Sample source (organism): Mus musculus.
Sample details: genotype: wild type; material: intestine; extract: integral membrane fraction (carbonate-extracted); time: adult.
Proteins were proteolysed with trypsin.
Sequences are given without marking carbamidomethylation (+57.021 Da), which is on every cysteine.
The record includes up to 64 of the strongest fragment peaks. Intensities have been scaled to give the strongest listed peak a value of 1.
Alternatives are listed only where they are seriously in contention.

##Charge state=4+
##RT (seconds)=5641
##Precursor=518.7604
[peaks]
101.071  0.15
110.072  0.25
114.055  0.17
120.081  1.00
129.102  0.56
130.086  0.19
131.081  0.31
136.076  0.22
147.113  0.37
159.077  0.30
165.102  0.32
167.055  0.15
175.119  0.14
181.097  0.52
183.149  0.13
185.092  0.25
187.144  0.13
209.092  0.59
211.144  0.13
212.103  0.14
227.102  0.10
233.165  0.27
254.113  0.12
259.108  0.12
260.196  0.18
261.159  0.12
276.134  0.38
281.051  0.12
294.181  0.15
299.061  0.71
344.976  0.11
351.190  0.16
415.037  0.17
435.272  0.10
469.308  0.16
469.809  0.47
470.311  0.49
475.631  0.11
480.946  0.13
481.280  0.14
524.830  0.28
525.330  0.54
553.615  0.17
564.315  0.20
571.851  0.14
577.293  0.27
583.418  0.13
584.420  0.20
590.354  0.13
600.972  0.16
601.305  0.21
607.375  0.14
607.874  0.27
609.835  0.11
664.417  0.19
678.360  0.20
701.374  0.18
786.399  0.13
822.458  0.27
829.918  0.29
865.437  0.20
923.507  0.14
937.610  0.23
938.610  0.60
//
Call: (+42.01)-AASAASSEHFEKLHEIFR
Conf.: 99%
Also possible: none close
Modified residues: acetylation on the N-terminus
Bonds covered: 12 of 17
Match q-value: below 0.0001
From protein: Vesicle transport through interaction with t-SNAREs homolog 1B (Vti1b, O88384)
Protein positions: 2-19
Species: Mus musculus
Residues the ladder does not order: S7-E8, F10-L13, I16-F17
Labelled peaks: 120.081 (imm F), 829.918 (y13++), 577.293 (y14+++), 110.072 (imm H), 185.092 (b2), 601.305 (y15+++ M+1), 865.437 (y14++), 564.315 (y4), 678.360 (y10++), 701.374 (y5), 553.615 (y13+++), 114.055 (b1), 351.190 (y5++), 600.972 (y15+++), 175.119 (y1), 786.399 (y12++), 254.113 (b3-H2O), 609.835 (y9++), 435.272 (y3)